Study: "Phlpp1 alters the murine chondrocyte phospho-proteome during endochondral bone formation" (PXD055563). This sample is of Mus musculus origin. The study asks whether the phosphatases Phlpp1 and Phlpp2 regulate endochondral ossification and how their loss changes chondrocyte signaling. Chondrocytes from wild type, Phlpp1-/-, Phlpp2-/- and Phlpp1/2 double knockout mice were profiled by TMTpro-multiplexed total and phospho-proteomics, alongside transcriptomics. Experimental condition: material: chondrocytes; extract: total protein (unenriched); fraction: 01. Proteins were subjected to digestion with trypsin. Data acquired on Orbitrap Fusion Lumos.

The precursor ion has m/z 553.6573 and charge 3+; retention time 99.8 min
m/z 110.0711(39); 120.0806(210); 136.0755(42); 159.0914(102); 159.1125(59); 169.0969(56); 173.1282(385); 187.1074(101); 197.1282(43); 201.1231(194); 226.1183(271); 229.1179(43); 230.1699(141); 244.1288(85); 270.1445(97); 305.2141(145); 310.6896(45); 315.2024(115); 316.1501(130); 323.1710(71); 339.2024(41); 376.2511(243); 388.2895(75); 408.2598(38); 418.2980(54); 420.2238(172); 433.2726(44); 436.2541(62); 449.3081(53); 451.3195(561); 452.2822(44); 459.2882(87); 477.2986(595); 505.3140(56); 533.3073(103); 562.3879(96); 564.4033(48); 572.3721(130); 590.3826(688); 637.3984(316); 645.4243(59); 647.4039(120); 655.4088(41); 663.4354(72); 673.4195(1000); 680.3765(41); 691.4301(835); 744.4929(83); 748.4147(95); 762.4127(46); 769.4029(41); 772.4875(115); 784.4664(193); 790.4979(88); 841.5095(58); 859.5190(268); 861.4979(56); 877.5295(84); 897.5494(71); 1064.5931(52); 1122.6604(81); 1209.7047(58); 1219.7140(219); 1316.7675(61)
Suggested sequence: VSGVPPPQIFWK[TMTpro], confident
Mods: a TMTpro tag on K12; Monoisotopic mass: 1657.9517 Da; Backbone bonds with an ion: 9 of 11; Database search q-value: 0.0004; Protein: Palladin (Palld, Q9ET54); Residues: 1282-1293; Neutral mass: 1657.950 Da; Order taken from the database: V1-S2, P7-Q8
Peak labels:
y1: 451.3195
y2: 637.3984
y3: 784.4664
y4: 897.5494
y6: 1122.6604
y7: 1219.7140
y8: 1316.7675
b2: 187.1074
b3: 244.1288
b8: 762.4127
y2-NH3^2: 310.6896
b2-H2O: 169.0969
b3-H2O: 226.1183
a2: 159.1125
internal PPQ: 323.1710
internal PQI: 339.2024
internal PPPQ: 420.2238
internal PPQI: 436.2541
internal PPPQI: 533.3073
internal PPPQIF: 680.3765
internal PPQIFW: 769.4029
immonium F: 120.0806
immonium W: 159.0914
tag ion: 305.2141